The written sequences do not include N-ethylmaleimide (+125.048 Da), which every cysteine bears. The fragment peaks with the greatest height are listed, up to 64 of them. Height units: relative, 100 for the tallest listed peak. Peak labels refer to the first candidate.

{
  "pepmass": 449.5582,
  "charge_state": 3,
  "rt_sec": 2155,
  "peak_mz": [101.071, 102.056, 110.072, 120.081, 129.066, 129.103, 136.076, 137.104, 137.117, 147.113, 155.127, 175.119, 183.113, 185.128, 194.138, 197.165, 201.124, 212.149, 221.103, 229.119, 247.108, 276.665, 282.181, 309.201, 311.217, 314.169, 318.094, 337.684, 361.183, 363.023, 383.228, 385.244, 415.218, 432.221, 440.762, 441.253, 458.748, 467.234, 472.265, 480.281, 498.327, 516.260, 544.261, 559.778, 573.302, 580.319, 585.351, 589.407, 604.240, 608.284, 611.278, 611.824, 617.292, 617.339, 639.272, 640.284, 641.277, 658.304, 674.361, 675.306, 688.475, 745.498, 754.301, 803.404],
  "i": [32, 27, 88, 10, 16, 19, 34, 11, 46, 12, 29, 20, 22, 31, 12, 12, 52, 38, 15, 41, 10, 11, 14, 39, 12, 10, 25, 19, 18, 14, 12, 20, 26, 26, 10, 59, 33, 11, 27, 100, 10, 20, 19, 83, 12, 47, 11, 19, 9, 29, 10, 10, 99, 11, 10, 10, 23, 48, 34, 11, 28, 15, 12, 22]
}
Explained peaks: 185.128 [y1]; 282.181 [y2]; 383.228 [y3]; 480.281 [y4]; 617.339 [y5]; 674.361 [y6]; 337.684 [y6(2+)]; 803.404 [y7]; 458.748 [y8(2+)]; 516.260 [y9(2+)]; 559.778 [y10(2+)]; 617.292 [y11(2+)]; 229.119 [b2]; 544.261 [b5]; 183.113 [y3-H2O(2+)]; 608.284 [y11-H2O(2+)]; 201.124 [a2]; 318.094 [internal DSD]; 102.056 [E immonium]; 110.072 [H immonium]
Best hit: IDSDLEGHPTPR(+10) (0.99)
Modifications: a heavy SILAC label on R12
Elemental formula: C50[13C]6H89N13[15N]4O21
Error: +1.9 ppm
Share of listed intensity explained: 47%
Bonds covered: 11 of 11
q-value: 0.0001
Residues the ladder does not order: none

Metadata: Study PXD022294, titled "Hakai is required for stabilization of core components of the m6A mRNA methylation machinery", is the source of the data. Material from Drosophila melanogaster was analysed. The sample: strain: S2R+; material: cells; silac mix: Hakai knockdown (heavy) vs lacZ control knockdown (light), forward. The proteins were cleaved with trypsin. MS2 spectra: HCD, acquired on Q Exactive Plus.